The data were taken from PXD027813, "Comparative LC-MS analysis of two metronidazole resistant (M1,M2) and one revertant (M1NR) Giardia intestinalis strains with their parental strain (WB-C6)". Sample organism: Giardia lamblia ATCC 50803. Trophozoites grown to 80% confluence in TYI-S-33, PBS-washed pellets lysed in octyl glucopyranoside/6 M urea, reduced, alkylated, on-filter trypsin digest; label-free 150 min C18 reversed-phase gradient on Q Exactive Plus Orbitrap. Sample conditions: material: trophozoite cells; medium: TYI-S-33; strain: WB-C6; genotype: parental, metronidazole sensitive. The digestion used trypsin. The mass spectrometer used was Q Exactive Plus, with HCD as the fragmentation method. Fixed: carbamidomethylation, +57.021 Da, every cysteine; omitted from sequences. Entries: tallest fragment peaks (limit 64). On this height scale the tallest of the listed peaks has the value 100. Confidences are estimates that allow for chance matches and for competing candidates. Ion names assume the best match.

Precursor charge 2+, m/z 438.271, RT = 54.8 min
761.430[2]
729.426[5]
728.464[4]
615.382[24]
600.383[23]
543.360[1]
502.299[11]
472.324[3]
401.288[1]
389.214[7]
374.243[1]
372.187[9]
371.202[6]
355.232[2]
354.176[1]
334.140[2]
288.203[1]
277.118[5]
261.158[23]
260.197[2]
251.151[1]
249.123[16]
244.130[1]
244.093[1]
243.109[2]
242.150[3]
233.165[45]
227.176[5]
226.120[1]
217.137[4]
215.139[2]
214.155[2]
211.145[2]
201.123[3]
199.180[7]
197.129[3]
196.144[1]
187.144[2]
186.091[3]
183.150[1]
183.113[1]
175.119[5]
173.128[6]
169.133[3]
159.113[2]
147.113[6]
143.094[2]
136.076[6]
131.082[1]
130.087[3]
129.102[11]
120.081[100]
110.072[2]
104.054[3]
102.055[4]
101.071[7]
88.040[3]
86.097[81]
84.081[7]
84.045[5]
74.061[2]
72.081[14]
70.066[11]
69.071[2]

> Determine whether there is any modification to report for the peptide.
Nope.

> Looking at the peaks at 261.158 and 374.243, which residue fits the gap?
The peaks are 113.085 apart, matching leucine or isoleucine (L/I) with residue mass 113.084.

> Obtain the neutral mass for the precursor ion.
Multiplying (m/z − 1.00728) by 2 gives a neutral mass of 874.527 Da.

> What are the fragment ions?
y1 (147.11) | y3 (389.21) | y4 (502.30) | y6 (728.46) | b2 (261.16) | b3 (374.24) | b5 (615.38) | b6 (729.43) | y1-18 (129.10) | y1-17 (130.09) | y2-17 (244.13) | y3-18 (371.20) | y3-17 (372.19) | a2 (233.17) | internal LL-28 (199.18) | internal IQ-28 (214.16) | internal LL (227.18) | internal IQ (242.15) | internal QN (243.11) | internal LIQ (355.23) | Imm-Q-17 (84.05) | Imm-K-17 (84.08) | Imm-L/I (86.10) | Imm-Q (101.07) | Imm-F (120.08)

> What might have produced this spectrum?
FLLIQNK
Posterior probability: 95%
Further peaks fit a co-eluting peptide: FEGAALLR (2+, m/z 438.75): y1 (175.12) | b2 (277.12) | y2 (288.20) | b3 (334.14) | y3 (401.29) | y4 (472.32) | y5 (543.36) | y6 (600.38)